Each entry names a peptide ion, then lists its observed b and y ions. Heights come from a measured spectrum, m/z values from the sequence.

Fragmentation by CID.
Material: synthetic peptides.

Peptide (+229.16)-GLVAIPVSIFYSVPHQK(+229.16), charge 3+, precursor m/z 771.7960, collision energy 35
add_peak(287.192, 1) <b1+>
add_peak(321.200, 3) <y3++>
add_peak(369.727, 21) <y4++>
add_peak(376.276, 33) <y1+>
add_peak(400.276, 2) <b2+>
add_peak(419.261, 2) <y5++>
add_peak(462.777, 4) <y6++>
add_peak(499.344, 4) <b3+>
add_peak(504.334, 11) <y2+>
add_peak(544.309, 5) <y7++>
add_peak(570.381, 10) <b4+>
add_peak(617.843, 10) <y8++>
add_peak(641.393, 10) <y3+>
add_peak(674.385, 5) <y9++>
add_peak(683.465, 55) <b5+>
add_peak(717.901, 7) <y10++>
add_peak(738.446, 100) <y4+>
add_peak(780.518, 2) <b6+>
add_peak(815.961, 7) <y12++>
add_peak(837.514, 8) <y5+>
add_peak(872.503, 3) <y13++>
add_peak(879.586, 8) <b7+>
add_peak(905.527, 8) <b15++>
add_peak(908.022, 4) <y14++>
add_peak(924.546, 11) <y6+>
add_peak(957.556, 4) <y15++>
add_peak(966.619, 7) <b8+>
add_peak(969.556, 13) <b16++>
add_peak(1014.098, 5) <y16++>
add_peak(1079.703, 21) <b9+>
add_peak(1087.610, 6) <y7+>
add_peak(1226.771, 4) <b10+>
add_peak(1234.678, 3) <y8+>
add_peak(1389.834, 2) <b11+>
add_peak(1476.866, 1) <b12+>
add_peak(1575.935, 4) <b13+>

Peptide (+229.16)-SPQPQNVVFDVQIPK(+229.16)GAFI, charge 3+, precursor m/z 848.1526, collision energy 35
add_peak(279.170, 1) <y2+>
add_peak(317.202, 3) <b1+>
add_peak(407.229, 2) <y4+>
add_peak(414.255, 4) <b2+>
add_peak(431.273, 18) <y6++>
add_peak(487.815, 5) <y7++>
add_peak(542.314, 28) <b3+>
add_peak(551.845, 5) <y8++>
add_peak(601.379, 2) <y9++>
add_peak(639.366, 3) <b4+>
add_peak(732.427, 51) <y11++>
add_peak(764.487, 4) <y5+>
add_peak(767.425, 8) <b5+>
add_peak(781.961, 7) <y12++>
add_peak(831.495, 13) <y13++>
add_peak(861.540, 100) <y6+>
add_peak(881.468, 4) <b6+>
add_peak(952.546, 1) <y15++>
add_peak(974.624, 14) <y7+>
add_peak(980.536, 20) <b7+>
add_peak(1065.101, 3) <y17++>
add_peak(1068.615, 28) <b15++>
add_peak(1079.605, 18) <b8+>
add_peak(1097.125, 2) <b16++>
add_peak(1102.682, 13) <y8+>
add_peak(1113.628, 1) <y18++>
add_peak(1132.644, 22) <b17++>
add_peak(1206.178, 1) <b18++>
add_peak(1226.673, 6) <b9+>
add_peak(1341.700, 3) <b10+>
add_peak(1440.768, 5) <b11+>
add_peak(1463.846, 2) <y11+>
add_peak(1568.827, 3) <b12+>
add_peak(1681.911, 3) <b13+>

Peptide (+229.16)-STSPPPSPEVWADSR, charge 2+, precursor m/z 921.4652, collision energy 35
add_peak(262.151, 7) <y2+>
add_peak(317.202, 7) <b1+>
add_peak(377.178, 1) <y3+>
add_peak(418.250, 14) <b2+>
add_peak(431.706, 2) <y7++>
add_peak(448.215, 1) <y4+>
add_peak(505.282, 52) <b3+>
add_peak(572.275, 3) <y10++>
add_peak(602.335, 3) <b4+>
add_peak(620.801, 9) <y11++>
add_peak(634.294, 6) <y5+>
add_peak(669.328, 12) <y12++>
add_peak(699.387, 2) <b5+>
add_peak(733.363, 17) <y6+>
add_peak(862.405, 2) <y7+>
add_peak(883.472, 13) <b7+>
add_peak(959.458, 14) <y8+>
add_peak(980.525, 2) <b8+>
add_peak(1046.490, 4) <y9+>
add_peak(1109.568, 11) <b9+>
add_peak(1143.543, 15) <y10+>
add_peak(1208.636, 10) <b10+>
add_peak(1240.596, 29) <y11+>
add_peak(1337.648, 100) <y12+>
add_peak(1394.715, 3) <b11+>
add_peak(1424.680, 16) <y13+>
add_peak(1465.752, 3) <b12+>
add_peak(1525.728, 10) <y14+>
add_peak(1580.779, 37) <b13+>
add_peak(1667.811, 3) <b14+>

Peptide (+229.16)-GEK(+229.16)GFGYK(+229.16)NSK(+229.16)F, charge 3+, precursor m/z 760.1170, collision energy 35
add_peak(287.192, 6) <b1+>
add_peak(362.713, 9) <y4++>
add_peak(387.250, 3) <b3++>
add_peak(415.760, 11) <b4++>
add_peak(416.234, 29) <b2+>
add_peak(489.295, 20) <b5++>
add_peak(517.805, 11) <b6++>
add_peak(523.344, 43) <y2+>
add_peak(541.342, 37) <y5++>
add_peak(599.337, 11) <b7++>
add_peak(610.376, 51) <y3+>
add_peak(622.874, 37) <y6++>
add_peak(651.385, 74) <y7++>
add_peak(724.419, 100) <y4+>
add_peak(753.429, 26) <y9++>
add_peak(773.492, 29) <b3+>
add_peak(777.966, 46) <b8++>
add_peak(830.514, 23) <b4+>
add_peak(834.987, 86) <b9++>
add_peak(878.503, 37) <b10++>
add_peak(932.058, 97) <y10++>
add_peak(977.582, 51) <b5+>
add_peak(996.580, 31) <y11++>
add_peak(1034.604, 23) <b6+>
add_peak(1081.677, 26) <y5+>
add_peak(1197.667, 23) <b7+>
add_peak(1244.740, 11) <y6+>
add_peak(1301.762, 20) <y7+>
add_peak(1448.830, 6) <y8+>
add_peak(1505.852, 11) <y9+>
add_peak(1554.925, 3) <b8+>

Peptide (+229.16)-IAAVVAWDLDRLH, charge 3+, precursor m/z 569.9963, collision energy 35
add_peak(213.135, 3) <y3++>
add_peak(269.161, 1) <y2+>
add_peak(327.190, 4) <y5++>
add_peak(343.254, 2) <b1+>
add_peak(384.704, 3) <y6++>
add_peak(414.291, 2) <b2+>
add_peak(425.262, 4) <y3+>
add_peak(477.743, 14) <y7++>
add_peak(485.328, 8) <b3+>
add_peak(513.262, 11) <y8++>
add_peak(540.289, 18) <y4+>
add_peak(562.796, 1) <y9++>
add_peak(584.397, 19) <b4+>
add_peak(612.330, 2) <y10++>
add_peak(647.849, 4) <y11++>
add_peak(653.373, 11) <y5+>
add_peak(683.465, 23) <b5+>
add_peak(720.414, 9) <b11++>
add_peak(754.502, 25) <b6+>
add_peak(768.400, 21) <y6+>
add_peak(776.956, 100) <b12++>
add_peak(954.479, 10) <y7+>
add_peak(1025.516, 4) <y8+>
add_peak(1055.609, 3) <b8+>
add_peak(1283.720, 1) <b10+>

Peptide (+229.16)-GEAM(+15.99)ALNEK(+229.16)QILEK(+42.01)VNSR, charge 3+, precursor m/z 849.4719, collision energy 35
add_peak(262.151, 1) <y2+>
add_peak(287.192, 2) <b1+>
add_peak(376.194, 22) <y3+>
add_peak(387.709, 7) <y6++>
add_peak(416.234, 19) <b2+>
add_peak(475.262, 12) <y4+>
add_peak(487.271, 8) <b3+>
add_peak(500.793, 1) <y8++>
add_peak(564.822, 4) <y9++>
add_peak(634.307, 6) <b4+>
add_peak(645.368, 44) <y5+>
add_peak(705.344, 7) <b5+>
add_peak(709.889, 25) <b9++>
add_peak(743.451, 100) <y10++>
add_peak(773.919, 19) <b10++>
add_peak(774.410, 31) <y6+>
add_peak(807.972, 29) <y11++>
add_peak(818.428, 33) <b6+>
add_peak(830.461, 81) <b11++>
add_peak(864.994, 21) <y12++>
add_peak(887.003, 15) <b12++>
add_peak(887.495, 47) <y7+>
add_peak(921.536, 15) <y13++>
add_peak(932.471, 4) <b7+>
add_peak(951.524, 46) <b13++>
add_peak(957.055, 26) <y14++>
add_peak(1000.579, 24) <y8+>
add_peak(1030.572, 6) <y15++>
add_peak(1036.577, 32) <b14++>
add_peak(1061.513, 13) <b8+>
add_peak(1066.091, 13) <y16++>
add_peak(1086.111, 23) <b15++>
add_peak(1128.637, 26) <y9+>
add_peak(1130.612, 7) <y17++>
add_peak(1143.132, 9) <b16++>
add_peak(1186.648, 22) <b17++>
add_peak(1418.771, 1) <b9+>
add_peak(1485.895, 3) <y10+>
add_peak(1728.981, 2) <y12+>

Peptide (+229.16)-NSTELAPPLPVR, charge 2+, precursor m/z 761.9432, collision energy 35
add_peak(344.213, 10) <b1+>
add_peak(371.240, 8) <y3+>
add_peak(431.245, 7) <b2+>
add_peak(431.779, 1) <y8++>
add_peak(484.324, 1) <y4+>
add_peak(532.293, 8) <b3+>
add_peak(581.377, 6) <y5+>
add_peak(661.335, 54) <b4+>
add_peak(678.430, 84) <y6+>
add_peak(749.467, 20) <y7+>
add_peak(774.419, 33) <b5+>
add_peak(845.457, 100) <b6+>
add_peak(862.551, 32) <y8+>
add_peak(942.509, 4) <b7+>
add_peak(991.594, 10) <y9+>
add_peak(1092.641, 12) <y10+>
add_peak(1152.646, 15) <b9+>
add_peak(1179.673, 16) <y11+>
add_peak(1348.767, 6) <b11+>

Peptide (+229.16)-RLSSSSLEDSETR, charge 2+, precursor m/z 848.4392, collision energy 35
add_peak(276.167, 25) <y2+>
add_peak(386.271, 8) <b1+>
add_peak(424.245, 1) <b6++>
add_peak(492.241, 73) <y4+>
add_peak(499.355, 2) <b2+>
add_peak(545.309, 1) <b8++>
add_peak(555.749, 2) <y10++>
add_peak(586.387, 2) <b3+>
add_peak(602.822, 14) <b9++>
add_peak(607.268, 17) <y5+>
add_peak(646.338, 3) <b10++>
add_peak(655.807, 4) <y12++>
add_peak(673.419, 2) <b4+>
add_peak(710.859, 7) <b11++>
add_peak(736.311, 3) <y6+>
add_peak(760.451, 16) <b5+>
add_peak(761.383, 16) <b12++>
add_peak(936.427, 3) <y8+>
add_peak(960.568, 2) <b7+>
add_peak(1023.459, 2) <y9+>
add_peak(1089.610, 17) <b8+>
add_peak(1110.491, 5) <y10+>
add_peak(1197.523, 5) <y11+>
add_peak(1204.637, 100) <b9+>
add_peak(1291.669, 1) <b10+>
add_peak(1310.607, 13) <y12+>
add_peak(1420.712, 41) <b11+>
add_peak(1521.759, 11) <b12+>

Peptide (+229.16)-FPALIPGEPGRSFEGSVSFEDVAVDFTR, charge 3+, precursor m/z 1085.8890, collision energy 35
add_peak(377.239, 21) <b1+>
add_peak(423.235, 22) <y3+>
add_peak(538.262, 3) <y4+>
add_peak(545.328, 10) <b3+>
add_peak(637.330, 1) <y5+>
add_peak(658.413, 28) <b4+>
add_peak(682.898, 3) <b11++>
add_peak(708.367, 4) <y6+>
add_peak(771.497, 41) <b5+>
add_peak(799.948, 3) <b13++>
add_peak(807.436, 49) <y7+>
add_peak(864.470, 15) <b14++>
add_peak(892.980, 1) <b15++>
add_peak(922.463, 10) <y8+>
add_peak(925.571, 1) <b7+>
add_peak(936.496, 3) <b16++>
add_peak(986.031, 7) <b17++>
add_peak(1024.490, 3) <y18++>
add_peak(1029.547, 4) <b18++>
add_peak(1051.505, 3) <y9+>
add_peak(1053.000, 3) <y19++>
add_peak(1054.613, 35) <b8+>
add_peak(1101.527, 84) <y20++>
add_peak(1103.081, 7) <b19++>
add_peak(1167.602, 9) <b20++>
add_peak(1194.559, 3) <y22++>
add_peak(1198.574, 4) <y10+>
add_peak(1225.115, 66) <b21++>
add_peak(1243.085, 37) <y23++>
add_peak(1274.650, 9) <b22++>
add_peak(1285.606, 9) <y11+>
add_peak(1299.627, 9) <y24++>
add_peak(1310.168, 12) <b23++>
add_peak(1356.169, 6) <y25++>
add_peak(1359.703, 4) <b24++>
add_peak(1384.674, 3) <y12+>
add_peak(1391.688, 7) <y26++>
add_peak(1417.216, 60) <b25++>
add_peak(1440.214, 100) <y27++>
add_peak(1471.706, 1) <y13+>
add_peak(1490.750, 3) <b26++>
add_peak(1528.728, 19) <y14+>
add_peak(1541.274, 7) <b27++>
add_peak(1657.770, 1) <y15+>
add_peak(1804.839, 1) <y16+>
add_peak(1891.871, 4) <y17+>

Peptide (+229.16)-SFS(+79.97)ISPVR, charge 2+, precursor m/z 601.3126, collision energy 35
add_peak(175.119, 8) <y1+>
add_peak(229.640, 4) <y4++>
add_peak(274.187, 2) <y2+>
add_peak(317.202, 7) <b1+>
add_peak(369.681, 1) <y6++>
add_peak(371.240, 77) <y3+>
add_peak(458.272, 66) <y4+>
add_peak(464.271, 14) <b2+>
add_peak(571.356, 100) <y5+>
add_peak(631.269, 7) <b3+>
add_peak(738.355, 5) <y6+>
add_peak(744.353, 6) <b4+>
add_peak(831.385, 17) <b5+>
add_peak(885.423, 3) <y7+>
add_peak(928.438, 4) <b6+>
add_peak(1027.506, 22) <b7+>

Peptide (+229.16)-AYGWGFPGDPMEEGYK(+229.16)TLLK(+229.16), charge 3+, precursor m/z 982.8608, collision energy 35
add_peak(301.207, 2) <b1+>
add_peak(376.276, 12) <y1+>
add_peak(464.271, 2) <b2+>
add_peak(489.360, 5) <y2+>
add_peak(521.292, 2) <b3+>
add_peak(602.444, 4) <y3+>
add_peak(640.921, 9) <y7++>
add_peak(703.492, 4) <y4+>
add_peak(705.442, 7) <y8++>
add_peak(707.371, 5) <b4+>
add_peak(764.393, 6) <b5+>
add_peak(769.963, 3) <y9++>
add_peak(835.484, 3) <y10++>
add_peak(884.010, 100) <y11++>
add_peak(911.461, 18) <b6+>
add_peak(941.523, 5) <y12++>
add_peak(970.034, 4) <y13++>
add_peak(1008.514, 2) <b7+>
add_peak(1018.561, 12) <y14++>
add_peak(1060.749, 2) <y5+>
add_peak(1065.536, 2) <b8+>
add_peak(1092.095, 4) <y15++>
add_peak(1120.605, 7) <y16++>
add_peak(1122.545, 4) <b16++>
add_peak(1173.069, 3) <b17++>
add_peak(1180.562, 32) <b9+>
add_peak(1213.645, 1) <y17++>
add_peak(1229.611, 4) <b18++>
add_peak(1242.156, 3) <y18++>
add_peak(1277.615, 3) <b10+>
add_peak(1280.834, 2) <y7+>
add_peak(1286.153, 7) <b19++>
add_peak(1323.688, 4) <y19++>
add_peak(1408.656, 2) <b11+>
add_peak(1409.877, 2) <y8+>
add_peak(1537.698, 2) <b12+>
add_peak(1538.919, 2) <y9+>

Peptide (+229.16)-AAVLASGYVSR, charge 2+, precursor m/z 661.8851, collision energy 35
add_peak(262.151, 2) <y2+>
add_peak(301.207, 48) <b1+>
add_peak(361.219, 6) <y3+>
add_peak(372.244, 68) <b2+>
add_peak(471.313, 79) <b3+>
add_peak(524.283, 3) <y4+>
add_peak(581.304, 15) <y5+>
add_peak(584.397, 72) <b4+>
add_peak(655.434, 24) <b5+>
add_peak(668.336, 20) <y6+>
add_peak(739.373, 68) <y7+>
add_peak(742.466, 22) <b6+>
add_peak(799.488, 46) <b7+>
add_peak(852.457, 100) <y8+>
add_peak(951.526, 61) <y9+>
add_peak(962.551, 50) <b8+>
add_peak(1022.563, 86) <y10+>
add_peak(1061.619, 34) <b9+>
add_peak(1148.651, 22) <b10+>

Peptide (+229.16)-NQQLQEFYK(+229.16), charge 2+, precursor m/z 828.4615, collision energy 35
add_peak(344.213, 23) <b1+>
add_peak(376.276, 45) <y1+>
add_peak(472.272, 30) <b2+>
add_peak(539.339, 51) <y2+>
add_peak(600.330, 75) <b3+>
add_peak(686.407, 100) <y3+>
add_peak(713.414, 52) <b4+>
add_peak(815.450, 39) <y4+>
add_peak(841.473, 41) <b5+>
add_peak(943.509, 59) <y5+>
add_peak(970.516, 79) <b6+>
add_peak(1056.593, 55) <y6+>
add_peak(1117.584, 46) <b7+>
add_peak(1184.651, 26) <y7+>
add_peak(1280.647, 35) <b8+>
add_peak(1312.710, 20) <y8+>

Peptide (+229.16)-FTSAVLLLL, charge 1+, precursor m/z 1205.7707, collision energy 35
add_peak(478.286, 1) <b2+>
add_peak(565.318, 4) <b3+>
add_peak(636.355, 11) <b4+>
add_peak(735.424, 28) <b5+>
add_peak(848.508, 51) <b6+>
add_peak(961.592, 99) <b7+>
add_peak(1074.676, 100) <b8+>